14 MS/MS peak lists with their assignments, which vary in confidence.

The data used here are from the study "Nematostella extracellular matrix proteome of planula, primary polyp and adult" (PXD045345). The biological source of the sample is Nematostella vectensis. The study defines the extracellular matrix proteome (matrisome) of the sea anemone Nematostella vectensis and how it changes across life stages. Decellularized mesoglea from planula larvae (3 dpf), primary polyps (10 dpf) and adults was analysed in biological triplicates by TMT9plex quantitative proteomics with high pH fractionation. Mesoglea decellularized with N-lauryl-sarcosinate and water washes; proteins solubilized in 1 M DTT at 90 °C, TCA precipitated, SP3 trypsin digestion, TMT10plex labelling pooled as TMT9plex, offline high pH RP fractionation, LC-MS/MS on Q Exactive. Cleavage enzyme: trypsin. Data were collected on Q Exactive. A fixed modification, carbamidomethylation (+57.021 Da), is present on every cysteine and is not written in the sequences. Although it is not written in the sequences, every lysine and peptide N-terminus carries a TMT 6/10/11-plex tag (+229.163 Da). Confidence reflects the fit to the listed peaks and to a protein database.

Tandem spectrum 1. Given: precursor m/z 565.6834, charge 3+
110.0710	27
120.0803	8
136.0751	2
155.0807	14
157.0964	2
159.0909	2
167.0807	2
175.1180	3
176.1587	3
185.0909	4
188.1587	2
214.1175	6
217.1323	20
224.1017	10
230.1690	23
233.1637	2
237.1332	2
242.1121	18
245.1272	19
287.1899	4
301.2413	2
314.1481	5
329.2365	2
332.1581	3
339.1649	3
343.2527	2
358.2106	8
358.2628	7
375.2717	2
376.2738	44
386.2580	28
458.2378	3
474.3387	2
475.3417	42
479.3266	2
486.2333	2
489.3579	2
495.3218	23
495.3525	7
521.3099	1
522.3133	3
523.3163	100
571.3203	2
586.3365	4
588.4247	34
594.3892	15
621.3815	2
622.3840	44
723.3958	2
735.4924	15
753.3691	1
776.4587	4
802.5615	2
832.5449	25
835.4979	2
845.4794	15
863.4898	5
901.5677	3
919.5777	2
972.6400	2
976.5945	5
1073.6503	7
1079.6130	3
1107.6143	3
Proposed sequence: unidentified

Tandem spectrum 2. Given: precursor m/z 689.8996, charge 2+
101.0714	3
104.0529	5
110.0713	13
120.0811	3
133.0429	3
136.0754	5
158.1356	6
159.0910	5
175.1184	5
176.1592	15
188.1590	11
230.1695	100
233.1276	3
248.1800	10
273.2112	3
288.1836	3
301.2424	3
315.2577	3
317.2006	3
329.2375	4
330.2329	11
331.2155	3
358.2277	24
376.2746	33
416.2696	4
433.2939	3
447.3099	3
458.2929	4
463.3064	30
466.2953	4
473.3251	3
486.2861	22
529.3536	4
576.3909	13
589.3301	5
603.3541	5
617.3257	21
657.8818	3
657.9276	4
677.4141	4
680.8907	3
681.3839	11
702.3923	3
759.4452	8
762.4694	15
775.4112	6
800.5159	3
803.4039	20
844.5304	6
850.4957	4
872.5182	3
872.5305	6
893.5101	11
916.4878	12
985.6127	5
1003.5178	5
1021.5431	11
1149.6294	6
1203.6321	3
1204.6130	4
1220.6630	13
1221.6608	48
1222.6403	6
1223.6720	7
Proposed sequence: INCWISK, probability 0.30; anything else, probability 0.70
Matched peaks:
| m/z | ion |
|---|---|
| 133.0429 | immonium C(cam) |
| 159.0910 | immonium W |
| 230.1695 | cleaved tag |
| 315.2577 | a1+ |
| 376.2746 | y1+ |
| 463.3064 | y2+ |
| 576.3909 | y3+ |
| 589.3301 | a3+ |
| 617.3257 | b3+ |
| 680.8907 | precursor-H2O++ |
| 681.3839 | precursor-NH3++ |
| 762.4694 | y4+ |
| 775.4112 | a4+ |
| 803.4039 | b4+ |
| 916.4878 | b5+ |
| 1003.5178 | b6+ |

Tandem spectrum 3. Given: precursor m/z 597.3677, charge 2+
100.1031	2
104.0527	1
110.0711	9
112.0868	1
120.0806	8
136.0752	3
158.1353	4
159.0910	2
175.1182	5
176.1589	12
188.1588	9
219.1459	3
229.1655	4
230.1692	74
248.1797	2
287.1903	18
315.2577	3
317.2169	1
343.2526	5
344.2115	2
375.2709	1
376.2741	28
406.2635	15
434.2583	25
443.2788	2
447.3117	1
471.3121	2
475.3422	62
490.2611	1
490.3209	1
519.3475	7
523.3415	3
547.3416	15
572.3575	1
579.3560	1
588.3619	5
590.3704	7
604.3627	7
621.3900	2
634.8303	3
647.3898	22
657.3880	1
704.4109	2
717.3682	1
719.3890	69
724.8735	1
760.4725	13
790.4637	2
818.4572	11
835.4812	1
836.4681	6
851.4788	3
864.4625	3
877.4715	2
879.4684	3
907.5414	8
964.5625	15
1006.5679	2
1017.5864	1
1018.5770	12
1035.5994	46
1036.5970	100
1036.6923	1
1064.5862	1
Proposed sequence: GFLGDVK, probability 0.85; anything else, probability 0.15
Matched peaks:
| m/z | ion |
|---|---|
| 120.0806 | immonium F |
| 230.1692 | cleaved tag |
| 287.1903 | b1+ |
| 376.2741 | y1+ |
| 406.2635 | a2+ |
| 434.2583 | b2+ |
| 475.3422 | y2+ |
| 519.3475 | a3+ |
| 547.3416 | b3+ |
| 572.3575 | y3-H2O+ |
| 588.3619 | precursor-H2O++ |
| 590.3704 | y3+ |
| 604.3627 | b4+ |
| 647.3898 | y4+ |
| 719.3890 | b5+ |
| 760.4725 | y5+ |
| 790.4637 | a6+ |
| 818.4572 | b6+ |
| 907.5414 | y6+ |

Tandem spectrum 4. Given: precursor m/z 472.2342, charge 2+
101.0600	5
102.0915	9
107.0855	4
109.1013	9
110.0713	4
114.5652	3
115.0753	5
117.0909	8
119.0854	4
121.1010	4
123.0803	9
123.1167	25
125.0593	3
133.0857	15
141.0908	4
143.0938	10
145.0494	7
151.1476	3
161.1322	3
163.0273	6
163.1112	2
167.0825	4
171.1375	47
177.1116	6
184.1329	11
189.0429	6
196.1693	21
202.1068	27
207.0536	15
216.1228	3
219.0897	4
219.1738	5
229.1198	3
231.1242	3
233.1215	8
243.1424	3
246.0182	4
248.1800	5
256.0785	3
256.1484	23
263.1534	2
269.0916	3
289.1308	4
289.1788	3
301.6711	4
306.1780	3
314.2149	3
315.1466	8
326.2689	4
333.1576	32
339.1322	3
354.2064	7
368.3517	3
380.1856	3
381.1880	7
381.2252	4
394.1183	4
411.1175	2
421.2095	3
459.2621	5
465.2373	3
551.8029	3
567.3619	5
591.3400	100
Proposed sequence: no peptide assigned

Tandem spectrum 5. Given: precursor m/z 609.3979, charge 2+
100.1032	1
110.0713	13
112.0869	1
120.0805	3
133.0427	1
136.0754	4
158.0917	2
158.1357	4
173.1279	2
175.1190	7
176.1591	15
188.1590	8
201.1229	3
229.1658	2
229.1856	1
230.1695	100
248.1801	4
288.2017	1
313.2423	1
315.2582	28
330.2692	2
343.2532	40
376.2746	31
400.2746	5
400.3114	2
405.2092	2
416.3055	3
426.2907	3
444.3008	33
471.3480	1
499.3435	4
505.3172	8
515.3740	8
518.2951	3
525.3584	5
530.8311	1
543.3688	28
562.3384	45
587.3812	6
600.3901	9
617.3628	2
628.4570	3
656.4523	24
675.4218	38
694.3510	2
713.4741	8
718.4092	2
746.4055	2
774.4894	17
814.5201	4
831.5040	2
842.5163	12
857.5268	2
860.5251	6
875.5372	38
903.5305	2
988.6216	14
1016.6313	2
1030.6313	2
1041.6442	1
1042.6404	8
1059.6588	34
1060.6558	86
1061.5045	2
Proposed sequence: LTVLDAK, probability 0.65; anything else, probability 0.35
Matched peaks:
| m/z | ion |
|---|---|
| 173.1279 | internal TV-CO |
| 201.1229 | internal TV |
| 230.1695 | cleaved tag |
| 315.2582 | a1+ |
| 343.2532 | b1+ |
| 376.2746 | y1+ |
| 416.3055 | a2+ |
| 426.2907 | b2-H2O+ |
| 444.3008 | b2+ |
| 515.3740 | a3+ |
| 525.3584 | b3-H2O+ |
| 543.3688 | b3+ |
| 562.3384 | y3+ |
| 600.3901 | precursor-H2O++ |
| 628.4570 | a4+ |
| 656.4523 | b4+ |
| 675.4218 | y4+ |
| 774.4894 | y5+ |
| 814.5201 | a6+ |
| 842.5163 | b6+ |
| 857.5268 | y6-H2O+ |
| 875.5372 | y6+ |

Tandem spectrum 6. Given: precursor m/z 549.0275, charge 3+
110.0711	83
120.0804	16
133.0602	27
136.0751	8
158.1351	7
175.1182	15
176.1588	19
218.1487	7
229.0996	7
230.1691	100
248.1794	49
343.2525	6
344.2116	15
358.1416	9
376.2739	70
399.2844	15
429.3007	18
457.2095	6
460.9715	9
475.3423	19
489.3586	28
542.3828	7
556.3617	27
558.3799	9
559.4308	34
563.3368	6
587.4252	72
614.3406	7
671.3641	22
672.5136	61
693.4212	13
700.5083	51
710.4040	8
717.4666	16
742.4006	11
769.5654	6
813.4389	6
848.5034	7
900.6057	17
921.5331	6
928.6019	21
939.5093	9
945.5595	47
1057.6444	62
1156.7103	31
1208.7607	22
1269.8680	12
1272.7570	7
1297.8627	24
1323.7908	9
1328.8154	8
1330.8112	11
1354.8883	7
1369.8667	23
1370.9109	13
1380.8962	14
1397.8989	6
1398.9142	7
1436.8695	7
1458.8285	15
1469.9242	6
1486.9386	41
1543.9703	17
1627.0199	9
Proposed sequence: KIPMEVIK, probability 0.98
Matched peaks:
| m/z | ion |
|---|---|
| 230.1691 | cleaved tag |
| 358.1416 | internal PME |
| 376.2739 | y1+ |
| 399.2844 | b3++ |
| 457.2095 | internal PMEV |
| 489.3586 | y2+ |
| 559.4308 | a1+ |
| 587.4252 | b1+ |
| 672.5136 | a2+ |
| 700.5083 | b2+ |
| 717.4666 | y4+ |
| 769.5654 | a3+ |
| 848.5034 | y5+ |
| 900.6057 | a4+ |
| 928.6019 | b4+ |
| 945.5595 | y6+ |
| 1057.6444 | b5+ |
| 1156.7103 | b6+ |

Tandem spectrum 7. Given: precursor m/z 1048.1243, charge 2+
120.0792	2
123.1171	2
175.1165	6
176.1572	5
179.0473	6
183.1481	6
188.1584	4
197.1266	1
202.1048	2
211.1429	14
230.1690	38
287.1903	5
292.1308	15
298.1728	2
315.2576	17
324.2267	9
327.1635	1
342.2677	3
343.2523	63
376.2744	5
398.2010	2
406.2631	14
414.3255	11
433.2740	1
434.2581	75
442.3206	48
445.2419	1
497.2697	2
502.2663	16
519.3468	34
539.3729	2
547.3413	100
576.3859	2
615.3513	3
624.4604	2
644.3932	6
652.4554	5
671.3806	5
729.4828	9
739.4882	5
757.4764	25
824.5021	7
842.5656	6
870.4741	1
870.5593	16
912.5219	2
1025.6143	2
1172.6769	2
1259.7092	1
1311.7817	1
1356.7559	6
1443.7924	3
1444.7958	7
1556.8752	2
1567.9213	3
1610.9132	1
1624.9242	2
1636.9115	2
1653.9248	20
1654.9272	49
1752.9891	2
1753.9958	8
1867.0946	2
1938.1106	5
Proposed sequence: LVPISPSFLQLPTQAVR, probability 0.99
Matched peaks:
| m/z | ion |
|---|---|
| 120.0792 | immonium F |
| 175.1165 | y1+ |
| 230.1690 | cleaved tag |
| 298.1728 | internal PIS |
| 315.2576 | a1+ |
| 327.1635 | internal PTQ |
| 343.2523 | b1+ |
| 398.2010 | internal PTQA |
| 414.3255 | a2+ |
| 442.3206 | b2+ |
| 445.2419 | internal PSFL |
| 497.2697 | internal PTQAV |
| 539.3729 | b3+ |
| 624.4604 | a4+ |
| 652.4554 | b4+ |
| 671.3806 | y6+ |
| 739.4882 | b5+ |
| 912.5219 | y8+ |
| 1025.6143 | y9+ |
| 1172.6769 | y10+ |
| 1259.7092 | y11+ |
| 1311.7817 | b10+ |
| 1356.7559 | y12+ |
| 1443.7924 | y13+ |
| 1556.8752 | y14+ |
| 1636.9115 | y15-NH3+ |
| 1653.9248 | y15+ |
| 1752.9891 | y16+ |

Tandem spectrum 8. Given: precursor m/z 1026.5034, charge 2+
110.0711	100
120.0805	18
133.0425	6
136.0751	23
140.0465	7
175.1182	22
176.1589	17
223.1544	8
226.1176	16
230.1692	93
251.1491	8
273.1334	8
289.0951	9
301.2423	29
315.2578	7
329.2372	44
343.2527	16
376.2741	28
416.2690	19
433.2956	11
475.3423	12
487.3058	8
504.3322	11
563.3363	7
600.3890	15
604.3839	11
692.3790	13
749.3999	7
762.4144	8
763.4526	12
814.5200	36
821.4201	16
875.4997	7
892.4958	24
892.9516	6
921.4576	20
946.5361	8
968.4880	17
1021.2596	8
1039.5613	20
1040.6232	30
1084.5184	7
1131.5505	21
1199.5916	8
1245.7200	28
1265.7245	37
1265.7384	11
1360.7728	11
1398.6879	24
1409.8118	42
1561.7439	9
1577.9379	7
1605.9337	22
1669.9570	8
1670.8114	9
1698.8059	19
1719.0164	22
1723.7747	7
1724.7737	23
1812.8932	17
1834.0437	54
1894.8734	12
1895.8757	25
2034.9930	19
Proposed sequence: VSFEEFYPMYQNLR, probability 0.90
Matched peaks:
| m/z | ion |
|---|---|
| 120.0805 | immonium F |
| 136.0751 | immonium Y |
| 175.1182 | y1+ |
| 230.1692 | cleaved tag |
| 301.2423 | a1+ |
| 329.2372 | b1+ |
| 416.2690 | b2+ |
| 563.3363 | b3+ |
| 692.3790 | b4+ |
| 821.4201 | b5+ |
| 921.4576 | y7+ |
| 968.4880 | b6+ |
| 1084.5184 | y8+ |
| 1131.5505 | b7+ |
| 1723.7747 | y13+ |

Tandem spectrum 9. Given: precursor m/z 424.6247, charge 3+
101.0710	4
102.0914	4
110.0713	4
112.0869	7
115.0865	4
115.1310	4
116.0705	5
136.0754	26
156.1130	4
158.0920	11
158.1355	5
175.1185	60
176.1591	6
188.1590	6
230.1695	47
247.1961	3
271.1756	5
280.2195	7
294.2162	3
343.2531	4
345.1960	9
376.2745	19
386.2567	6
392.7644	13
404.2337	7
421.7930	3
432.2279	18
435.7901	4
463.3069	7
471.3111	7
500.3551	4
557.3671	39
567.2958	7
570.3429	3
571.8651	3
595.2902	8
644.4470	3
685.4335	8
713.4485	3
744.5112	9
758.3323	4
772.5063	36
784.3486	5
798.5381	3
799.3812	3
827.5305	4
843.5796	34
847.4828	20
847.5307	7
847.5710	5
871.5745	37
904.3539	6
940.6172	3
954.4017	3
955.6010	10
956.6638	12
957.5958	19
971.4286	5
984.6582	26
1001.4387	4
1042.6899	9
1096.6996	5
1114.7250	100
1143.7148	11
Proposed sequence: KGQVILR, probability 0.85; anything else, probability 0.15
Matched peaks:
| m/z | ion |
|---|---|
| 101.0710 | immonium Q |
| 112.0869 | immonium R-NH3 |
| 158.0920 | y1-NH3+ |
| 175.1185 | y1+ |
| 230.1695 | cleaved tag |
| 271.1756 | y2-NH3+ |
| 294.2162 | b1++ |
| 500.3551 | y4+ |
| 644.4470 | b2+ |
| 685.4335 | y6+ |
| 744.5112 | a3+ |
| 772.5063 | b3+ |
| 843.5796 | a4+ |
| 871.5745 | b4+ |
| 956.6638 | a5+ |
| 984.6582 | b5+ |

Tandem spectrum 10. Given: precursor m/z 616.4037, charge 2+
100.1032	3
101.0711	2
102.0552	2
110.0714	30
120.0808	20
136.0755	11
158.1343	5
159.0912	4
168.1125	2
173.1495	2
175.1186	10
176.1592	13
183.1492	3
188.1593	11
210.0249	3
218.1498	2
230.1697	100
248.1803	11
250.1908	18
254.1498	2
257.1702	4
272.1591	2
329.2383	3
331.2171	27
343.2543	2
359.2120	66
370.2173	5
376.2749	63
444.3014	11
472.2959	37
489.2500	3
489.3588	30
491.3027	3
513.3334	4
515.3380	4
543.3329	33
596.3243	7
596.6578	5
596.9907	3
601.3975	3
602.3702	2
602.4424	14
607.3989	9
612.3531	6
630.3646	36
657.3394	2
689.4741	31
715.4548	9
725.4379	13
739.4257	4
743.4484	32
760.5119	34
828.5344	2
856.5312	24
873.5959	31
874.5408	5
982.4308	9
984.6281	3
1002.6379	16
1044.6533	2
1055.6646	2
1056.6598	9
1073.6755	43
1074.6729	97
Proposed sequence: ELASLLK, probability 0.95
Matched peaks:
| m/z | ion |
|---|---|
| 102.0552 | immonium E |
| 230.1697 | cleaved tag |
| 254.1498 | internal LAS-H2O |
| 272.1591 | internal LAS |
| 331.2171 | a1+ |
| 359.2120 | b1+ |
| 376.2749 | y1+ |
| 444.3014 | a2+ |
| 472.2959 | b2+ |
| 489.3588 | y2+ |
| 515.3380 | a3+ |
| 543.3329 | b3+ |
| 602.3702 | a4+ |
| 602.4424 | y3+ |
| 607.3989 | precursor-H2O++ |
| 612.3531 | b4-H2O+ |
| 630.3646 | b4+ |
| 689.4741 | y4+ |
| 715.4548 | a5+ |
| 725.4379 | b5-H2O+ |
| 743.4484 | b5+ |
| 760.5119 | y5+ |
| 828.5344 | a6+ |
| 856.5312 | b6+ |
| 873.5959 | y6+ |

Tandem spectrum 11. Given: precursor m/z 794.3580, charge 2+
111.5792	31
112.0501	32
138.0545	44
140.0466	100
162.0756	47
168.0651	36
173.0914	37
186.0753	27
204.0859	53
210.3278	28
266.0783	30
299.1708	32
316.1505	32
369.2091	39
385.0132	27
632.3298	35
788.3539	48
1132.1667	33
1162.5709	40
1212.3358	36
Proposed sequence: not identified

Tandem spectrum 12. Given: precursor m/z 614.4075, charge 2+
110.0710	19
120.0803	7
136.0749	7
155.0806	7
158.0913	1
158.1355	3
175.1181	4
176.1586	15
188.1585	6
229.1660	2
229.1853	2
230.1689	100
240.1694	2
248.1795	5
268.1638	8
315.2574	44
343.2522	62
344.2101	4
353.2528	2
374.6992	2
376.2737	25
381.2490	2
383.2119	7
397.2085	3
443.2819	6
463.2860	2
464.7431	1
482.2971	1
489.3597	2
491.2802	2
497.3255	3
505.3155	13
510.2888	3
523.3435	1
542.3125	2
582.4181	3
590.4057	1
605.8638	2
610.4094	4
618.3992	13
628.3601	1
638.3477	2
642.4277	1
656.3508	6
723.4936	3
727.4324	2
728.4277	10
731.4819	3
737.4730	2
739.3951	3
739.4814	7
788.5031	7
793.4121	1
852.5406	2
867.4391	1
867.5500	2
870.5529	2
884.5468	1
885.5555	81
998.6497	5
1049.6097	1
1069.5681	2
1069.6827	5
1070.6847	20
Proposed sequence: LPGILEK, probability 0.85; LPGIIEK, probability 0.05
The sequence fits with Ile and with Leu.
Matched peaks (top candidate):
| m/z | ion |
|---|---|
| 155.0806 | internal PG |
| 230.1689 | cleaved tag |
| 268.1638 | internal PGI |
| 315.2574 | a1+ |
| 343.2522 | b1+ |
| 376.2737 | y1+ |
| 381.2490 | internal PGIL |
| 443.2819 | y6++ |
| 497.3255 | b3+ |
| 505.3155 | y2+ |
| 510.2888 | internal PGILE |
| 582.4181 | a4+ |
| 610.4094 | b4+ |
| 618.3992 | y3+ |
| 723.4936 | b5+ |
| 731.4819 | y4+ |
| 788.5031 | y5+ |
| 852.5406 | b6+ |
| 867.5500 | y6-H2O+ |
| 885.5555 | y6+ |

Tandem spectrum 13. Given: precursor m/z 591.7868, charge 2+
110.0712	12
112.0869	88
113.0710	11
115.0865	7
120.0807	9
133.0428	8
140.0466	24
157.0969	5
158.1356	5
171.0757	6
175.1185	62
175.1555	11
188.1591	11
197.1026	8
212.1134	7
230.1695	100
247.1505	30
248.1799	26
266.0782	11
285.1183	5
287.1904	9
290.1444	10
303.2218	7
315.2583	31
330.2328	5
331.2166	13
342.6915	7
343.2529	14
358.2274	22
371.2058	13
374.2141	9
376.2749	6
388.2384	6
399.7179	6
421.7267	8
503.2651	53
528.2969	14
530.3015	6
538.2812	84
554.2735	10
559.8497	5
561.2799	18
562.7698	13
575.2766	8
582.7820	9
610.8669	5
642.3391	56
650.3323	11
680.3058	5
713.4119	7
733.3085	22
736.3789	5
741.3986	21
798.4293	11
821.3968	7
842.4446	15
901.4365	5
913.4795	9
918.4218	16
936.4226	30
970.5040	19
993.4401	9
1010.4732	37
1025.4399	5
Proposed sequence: unidentified

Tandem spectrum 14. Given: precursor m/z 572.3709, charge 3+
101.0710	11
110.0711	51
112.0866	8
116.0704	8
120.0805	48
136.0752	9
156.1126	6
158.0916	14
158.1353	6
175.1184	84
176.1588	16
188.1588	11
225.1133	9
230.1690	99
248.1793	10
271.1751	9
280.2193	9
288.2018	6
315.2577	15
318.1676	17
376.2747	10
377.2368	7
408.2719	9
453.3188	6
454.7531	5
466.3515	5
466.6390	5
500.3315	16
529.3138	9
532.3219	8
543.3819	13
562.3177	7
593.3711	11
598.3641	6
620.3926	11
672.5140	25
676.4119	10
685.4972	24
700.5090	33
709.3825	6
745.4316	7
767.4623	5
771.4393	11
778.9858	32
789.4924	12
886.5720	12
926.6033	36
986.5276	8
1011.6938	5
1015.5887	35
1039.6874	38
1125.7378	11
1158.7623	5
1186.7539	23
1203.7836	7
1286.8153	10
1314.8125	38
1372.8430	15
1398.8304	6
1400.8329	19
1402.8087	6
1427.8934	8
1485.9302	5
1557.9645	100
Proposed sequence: LKPEIFQLIR, probability 0.95
Matched peaks:
| m/z | ion |
|---|---|
| 101.0710 | immonium Q |
| 112.0866 | immonium R-NH3 |
| 120.0805 | immonium F |
| 158.0916 | y1-NH3+ |
| 175.1184 | y1+ |
| 230.1690 | cleaved tag |
| 271.1751 | y2-NH3+ |
| 288.2018 | y2+ |
| 315.2577 | a1+ |
| 672.5140 | a2+ |
| 676.4119 | y5+ |
| 700.5090 | b2+ |
| 789.4924 | y6+ |
| 926.6033 | b4+ |
| 1011.6938 | a5+ |
| 1015.5887 | y8+ |
| 1039.6874 | b5+ |
| 1158.7623 | a6+ |
| 1186.7539 | b6+ |
| 1286.8153 | a7+ |
| 1314.8125 | b7+ |
| 1372.8430 | y9+ |
| 1427.8934 | b8+ |